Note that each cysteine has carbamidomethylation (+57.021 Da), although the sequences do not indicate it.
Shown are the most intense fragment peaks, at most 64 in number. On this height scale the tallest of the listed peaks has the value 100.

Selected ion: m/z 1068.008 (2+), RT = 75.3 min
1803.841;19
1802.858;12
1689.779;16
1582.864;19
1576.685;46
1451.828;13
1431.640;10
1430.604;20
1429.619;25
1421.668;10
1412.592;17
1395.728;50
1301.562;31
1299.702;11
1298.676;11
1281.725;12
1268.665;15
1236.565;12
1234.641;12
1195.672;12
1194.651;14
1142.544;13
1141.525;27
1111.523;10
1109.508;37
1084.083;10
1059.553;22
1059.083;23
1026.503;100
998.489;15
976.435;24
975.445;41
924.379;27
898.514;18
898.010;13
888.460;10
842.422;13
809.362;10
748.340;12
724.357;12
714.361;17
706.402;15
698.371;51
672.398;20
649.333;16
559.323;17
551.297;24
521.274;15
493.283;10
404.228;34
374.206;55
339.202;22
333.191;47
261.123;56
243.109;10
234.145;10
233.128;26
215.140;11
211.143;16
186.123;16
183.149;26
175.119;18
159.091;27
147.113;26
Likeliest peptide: GKPYLFQCDPSGAYFAWK
Chance of being right: 99%
Calculated monoisotopic mass: 2133.9982 Da | From protein: Proteasome subunit alpha type (100115262, A0A7M7G9N9) | Position in protein: 142-159 | Organism: Nasonia vitripennis | Observed mass: 2134.001 Da | Order not shown by the fragments: G1-K2, P3-Y4, P10-S11, G12-A13
Matched peaks:
  147.113 y1+
  159.091 W immonium
  186.123 b2+
  233.128 PY-CO internal
  261.123 PY internal
  333.191 y2+
  374.206 PYL internal
  404.228 y3+
  521.274 PYLF internal
  551.297 y4+
  559.323 b5+
  649.333 PYLFQ internal
  714.361 y5+
  809.362 PYLFQC internal
  842.422 y7+
  975.445 y16++
  1026.503 y9+
  1109.508 b9+
  1141.525 y10+
  1301.562 y11+
  1412.592 y12-NH3+
  1421.668 b13+
  1429.619 y12+
  1576.685 y13+
  1689.779 y14+

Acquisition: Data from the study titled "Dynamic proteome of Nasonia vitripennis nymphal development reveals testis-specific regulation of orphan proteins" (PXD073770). Derived from Nasonia vitripennis. Tissues crushed in liquid nitrogen, lysed in PBS with 0.1% SDS and protease inhibitors; 15 µg short-run SDS-PAGE, single band in-gel reduced, alkylated, trypsin-digested; label-free nanoLC-MS/MS on Q Exactive HF. The protease used was trypsin. The instrument used was Q Exactive HF.